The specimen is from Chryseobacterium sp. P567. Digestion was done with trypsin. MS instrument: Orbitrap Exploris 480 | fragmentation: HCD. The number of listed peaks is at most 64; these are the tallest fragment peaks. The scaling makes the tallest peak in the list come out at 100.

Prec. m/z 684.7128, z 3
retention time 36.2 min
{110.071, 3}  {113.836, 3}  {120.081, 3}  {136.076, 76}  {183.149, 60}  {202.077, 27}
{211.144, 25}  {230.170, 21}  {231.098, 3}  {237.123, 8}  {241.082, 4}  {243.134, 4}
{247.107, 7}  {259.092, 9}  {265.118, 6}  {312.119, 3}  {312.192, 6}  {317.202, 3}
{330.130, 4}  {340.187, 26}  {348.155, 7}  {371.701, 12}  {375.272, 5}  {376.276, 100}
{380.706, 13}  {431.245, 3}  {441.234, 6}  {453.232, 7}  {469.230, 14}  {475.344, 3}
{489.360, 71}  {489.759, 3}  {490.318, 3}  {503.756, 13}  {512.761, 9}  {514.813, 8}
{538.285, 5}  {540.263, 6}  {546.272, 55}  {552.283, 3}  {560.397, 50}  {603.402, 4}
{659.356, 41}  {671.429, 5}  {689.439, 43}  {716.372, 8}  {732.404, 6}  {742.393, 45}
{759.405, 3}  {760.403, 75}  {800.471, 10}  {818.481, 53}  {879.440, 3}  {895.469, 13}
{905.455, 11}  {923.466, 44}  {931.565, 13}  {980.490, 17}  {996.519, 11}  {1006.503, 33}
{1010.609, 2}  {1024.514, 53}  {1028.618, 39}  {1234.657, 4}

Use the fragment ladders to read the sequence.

At charge 3+, a precursor m/z of 684.7128 gives a neutral mass of 2051.117 Da.

Starting from water plus a proton (19.018), the y series reads from the C-terminus:
y1 376.276: +357.258 = K(+229.16)
y2 489.360: +113.084 = L/I
y3 560.397: +71.037 = A
y4 689.439: +129.042 = E
y5 818.481: +129.042 = E
y6 931.565: +113.084 = L/I
y7 1028.618: +97.053 = P
How far from the last y ion to MH+? 1023.51 = an open gap

The b ladder begins at 1.007 (a proton) and is read from the N-terminus:
b1 317.202: +316.195 = S with the terminal +229.16
b2 431.245: +114.043 = N
b3 546.272: +115.027 = D
b4 659.356: +113.084 = L/I
b5 760.403: +101.047 = T
b6 923.466: +163.063 = Y
b7 1024.514: +101.048 = T
b9 1234.657: +210.143 = a gap that may be L/I + P (this step gives no order)

With a calculated mass of 2051.119 Da, (tmt)-SNDLTYTPIEEAIK(tmt) is the matched peptide. The ladders do not distinguish L from I.

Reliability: near certain
Peaks accounted for: 376.276 [y1] | 136.076 [immonium Y] | 760.403 [b5] | 489.360 [y2] | 183.149 [int PI-CO] | 546.272 [b3] | 818.481 [y5] | 1024.514 [b7] | 560.397 [y3] | 742.393 [b5-H2O] | 923.466 [b6] | 689.439 [y4] | 659.356 [b4] | 1028.618 [y7] | 1006.503 [b7-H2O] | 340.187 [int PIE] | 211.144 [int PI] | 230.170 [tag ion] | 469.230 [int PIEE] | 931.565 [y6] | 895.469 [a6] | 905.455 [b6-H2O] | 996.519 [a7] | 800.471 [y5-H2O] | 259.092 [int EE] | 514.813 [y7^2] | 237.123 [int TY-CO] | 247.107 [int TY-H2O] | 441.234 [int TPIE] | 265.118 [int TY] | 312.192 [int TPI] | 732.404 [a5] | 540.263 [int PIEEA] | 671.429 [y4-H2O] | 330.130 [int EEA] | 243.134 [int IE] | 241.082 [int EE-H2O] | 1234.657 [b9] | 231.098 [int EE-CO] | 312.119 [int EEA-H2O] | 317.202 [b1] | 431.245 [b2] | 1010.609 [y7-H2O]